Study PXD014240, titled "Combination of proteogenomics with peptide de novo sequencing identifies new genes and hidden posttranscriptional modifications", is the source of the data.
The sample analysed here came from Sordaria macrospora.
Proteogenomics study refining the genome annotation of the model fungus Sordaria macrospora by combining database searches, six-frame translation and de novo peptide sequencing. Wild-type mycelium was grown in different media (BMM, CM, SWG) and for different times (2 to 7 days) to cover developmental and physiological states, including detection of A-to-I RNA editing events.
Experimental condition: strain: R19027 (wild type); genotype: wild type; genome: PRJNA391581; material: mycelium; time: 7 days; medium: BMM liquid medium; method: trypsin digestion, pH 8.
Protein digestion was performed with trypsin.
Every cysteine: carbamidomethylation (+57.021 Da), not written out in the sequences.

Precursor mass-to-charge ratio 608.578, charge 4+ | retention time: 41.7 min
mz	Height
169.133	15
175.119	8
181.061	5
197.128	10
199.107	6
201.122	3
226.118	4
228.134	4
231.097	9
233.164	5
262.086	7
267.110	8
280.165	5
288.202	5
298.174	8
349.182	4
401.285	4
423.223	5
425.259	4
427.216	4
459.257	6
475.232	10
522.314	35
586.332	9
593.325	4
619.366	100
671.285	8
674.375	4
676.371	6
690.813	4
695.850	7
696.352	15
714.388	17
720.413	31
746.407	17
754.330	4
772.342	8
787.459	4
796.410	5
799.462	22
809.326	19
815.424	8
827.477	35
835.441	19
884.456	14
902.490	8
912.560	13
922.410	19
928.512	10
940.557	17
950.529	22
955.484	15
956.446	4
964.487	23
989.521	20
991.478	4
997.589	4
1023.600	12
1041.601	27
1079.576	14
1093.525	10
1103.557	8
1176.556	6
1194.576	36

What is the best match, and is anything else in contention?
KSRVDQILTPVTEEDTPPHLR 0.99

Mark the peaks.
* 169.133 = internal-PV-CO
* 175.119 = y(1)
* 197.128 = internal-PV
* 199.107 = b(2)-NH3
* 201.122 = internal-VT
* 231.097 = internal-TE
* 280.165 = internal-TPV-H2O
* 288.202 = y(2)
* 298.174 = internal-TPV
* 349.182 = b(6)-NH3++
* 425.259 = y(3)
* 427.216 = internal-PVTE
* 522.314 = y(4)
* 586.332 = b(5)
* 619.366 = y(5)
* 671.285 = internal-PVTEED
* 695.850 = y(12)++
* 714.388 = b(6)
* 720.413 = y(6)
* 827.477 = b(7)
* 835.441 = y(7)
* 912.560 = a(8)
* 940.557 = b(8)
* 964.487 = y(8)
* 1023.600 = b(9)-H2O
* 1041.601 = b(9)
* 1093.525 = y(9)
* 1176.556 = y(10)-H2O
* 1194.576 = y(10)
Probably mixed in: NM(ox)AYQGIFEK (2+), giving b(2) 262.086, y(3) 423.223, y(5) 593.325, y(7) 884.456, y(8) 955.484